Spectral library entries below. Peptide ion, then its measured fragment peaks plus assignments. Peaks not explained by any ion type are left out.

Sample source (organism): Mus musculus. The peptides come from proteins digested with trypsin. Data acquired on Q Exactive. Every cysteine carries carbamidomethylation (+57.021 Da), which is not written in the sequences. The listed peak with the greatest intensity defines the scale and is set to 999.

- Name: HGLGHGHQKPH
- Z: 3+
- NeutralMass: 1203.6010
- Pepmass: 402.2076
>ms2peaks
(110.07 999) "Imm-H",
(138.07 14) "y1-H2O",
(156.08 219) "y1",
(167.09 80) "a2",
(195.09 155) "b2",
(235.12 110) "y2-H2O",
(251.63 27) "b5 2+",
(253.13 128) "y2",
(266.12 26) "internal-HQ",
(290.16 32) "b3-H2O",
(308.17 18) "b3",
(323.15 30) "internal-GHQ",
(337.20 21) "a4",
(365.19 49) "b4",
(381.22 14) "y3",
(394.22 14) "internal-HQK",
(531.28 26) "a6",
(541.27 15) "b6-H2O",
(559.27 24) "b6"
How sure: 99%